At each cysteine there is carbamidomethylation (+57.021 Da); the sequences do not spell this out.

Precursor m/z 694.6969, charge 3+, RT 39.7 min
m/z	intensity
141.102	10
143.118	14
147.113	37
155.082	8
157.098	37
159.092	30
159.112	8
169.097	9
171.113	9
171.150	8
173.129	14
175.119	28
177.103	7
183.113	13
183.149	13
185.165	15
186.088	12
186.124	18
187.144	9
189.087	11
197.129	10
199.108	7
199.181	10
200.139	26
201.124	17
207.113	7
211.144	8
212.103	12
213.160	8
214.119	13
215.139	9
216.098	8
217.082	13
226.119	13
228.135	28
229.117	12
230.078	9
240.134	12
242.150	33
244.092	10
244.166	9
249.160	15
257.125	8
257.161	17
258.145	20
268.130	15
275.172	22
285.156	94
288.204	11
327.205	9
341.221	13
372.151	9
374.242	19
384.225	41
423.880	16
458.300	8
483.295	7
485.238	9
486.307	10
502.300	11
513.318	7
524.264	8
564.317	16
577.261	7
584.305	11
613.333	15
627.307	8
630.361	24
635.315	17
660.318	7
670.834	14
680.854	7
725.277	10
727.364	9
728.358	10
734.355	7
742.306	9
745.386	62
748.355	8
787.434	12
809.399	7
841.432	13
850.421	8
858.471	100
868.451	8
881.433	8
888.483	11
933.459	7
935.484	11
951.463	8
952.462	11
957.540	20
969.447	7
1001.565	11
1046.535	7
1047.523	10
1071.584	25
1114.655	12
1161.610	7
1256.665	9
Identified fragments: 147.113: y1 +K | 275.172: y2 +Q | 374.242: y3 +V | 502.300: y4 +Q | 630.361: y5 +Q | 745.386: y6 +D | 858.471: y7 +L | 957.540: y8 +V | 1071.584: y9 +N | 1256.665: y11 +GQ | 157.098: b1 +(+43.01)-I | 285.156: b2 +Q | 384.225: b3 +V | 483.295: b4 +V | 258.145: y2-NH3 | 613.333: y5-NH3 | 728.358: y6-NH3 | 268.130: b2-NH3 | 257.161: a2 | 185.165: int(VL-CO) | 186.088: int(GQ) | 186.124: int(VN-CO) | 200.139: int(QV-CO) | 201.124: int(LD-CO) | 213.160: int(VL) | 214.119: int(VN) | 216.098: int(DQ-CO) | 228.135: int(QV) | 229.117: int(LD) | 230.078: int(ND) | 244.092: int(DQ) | 257.125: int(QQ) | 327.205: int(QVV) | 372.151: int(DQQ) | 485.238: int(LDQQ)
Plausible peptides:
1) (+43.01)-IQVVNDNGQNVLDQQVQK [good]
Elemental formula: C86H144N28O32
Theoretical neutral mass: 2081.0501 Da
Precursor mass error: +9.0 ppm
Intensity explained: 53%
Cleavages seen: 14 of 17
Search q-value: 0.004
Stretches of unproven order: N5-N7, G8-Q9

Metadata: The sample analysed here came from Arabidopsis thaliana. Experimental condition: strain: Columbia-0; material: germinating seeds; genotype: wild type; extract: total protein, chloroform/methanol precipitation, tryptic digest. The sample was digested using trypsin. Which instrument and fragmentation? Q Exactive HF and HCD.